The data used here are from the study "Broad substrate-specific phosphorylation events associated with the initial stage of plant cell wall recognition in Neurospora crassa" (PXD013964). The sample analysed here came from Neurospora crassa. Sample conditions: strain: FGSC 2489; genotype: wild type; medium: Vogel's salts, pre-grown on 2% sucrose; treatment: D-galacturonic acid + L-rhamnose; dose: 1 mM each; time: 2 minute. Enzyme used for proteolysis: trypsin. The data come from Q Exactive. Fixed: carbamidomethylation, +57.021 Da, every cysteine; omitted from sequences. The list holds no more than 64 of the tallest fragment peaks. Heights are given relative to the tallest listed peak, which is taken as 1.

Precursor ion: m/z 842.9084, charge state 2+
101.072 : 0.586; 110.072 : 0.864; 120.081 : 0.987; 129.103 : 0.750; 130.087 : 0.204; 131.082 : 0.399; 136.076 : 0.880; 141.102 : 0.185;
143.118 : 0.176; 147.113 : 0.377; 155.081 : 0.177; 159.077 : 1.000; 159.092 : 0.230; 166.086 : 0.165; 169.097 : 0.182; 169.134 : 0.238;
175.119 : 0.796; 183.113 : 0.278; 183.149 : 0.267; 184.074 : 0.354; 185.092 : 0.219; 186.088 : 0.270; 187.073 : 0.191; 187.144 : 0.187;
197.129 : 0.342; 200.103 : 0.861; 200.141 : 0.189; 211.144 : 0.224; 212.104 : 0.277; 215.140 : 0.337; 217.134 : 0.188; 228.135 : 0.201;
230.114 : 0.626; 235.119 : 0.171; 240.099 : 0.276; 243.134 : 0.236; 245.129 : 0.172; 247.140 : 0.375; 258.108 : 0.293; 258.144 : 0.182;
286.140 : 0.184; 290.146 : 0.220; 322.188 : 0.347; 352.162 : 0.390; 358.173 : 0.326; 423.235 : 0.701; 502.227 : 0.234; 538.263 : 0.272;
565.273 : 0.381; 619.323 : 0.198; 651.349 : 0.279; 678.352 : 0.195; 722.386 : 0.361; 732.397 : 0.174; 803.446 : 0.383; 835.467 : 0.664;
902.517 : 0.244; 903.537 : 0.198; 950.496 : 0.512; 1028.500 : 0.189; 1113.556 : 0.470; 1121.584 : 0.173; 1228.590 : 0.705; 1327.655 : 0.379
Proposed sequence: SAAQVDYDLALDTFR (prob. 0.99)
Formula: C74H113N19O26
Monoisotopic mass: 1683.8104 Da
Intensity explained: 51%
Cleavages seen: 13 of 14
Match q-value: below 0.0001
From protein: Short-chain dehydrogenase/reductase SDR (NCU07434, Q7SF19)
Position in protein: 180-194
Taxon: Neurospora crassa
Precursor neutral mass: 1683.802 Da
Assignments:
  159.077 b(2)+
  120.081 imm(F)
  136.076 imm(Y)
  200.103 int. AQ
  175.119 y(1)+
  1228.590 y(10)+
  423.235 y(3)+
  835.467 y(7)+
  230.114 b(3)+
  101.072 imm(Q)
  950.496 y(8)+
  1113.556 y(9)+
  131.082 a(2)+
  1327.655 y(11)+
  722.386 y(6)+
  322.188 y(2)+
  358.173 b(4)+
  651.349 y(5)+
  212.104 b(3)-H2O+
  538.263 y(4)+
  228.135 int. QV
  200.141 int. QV-CO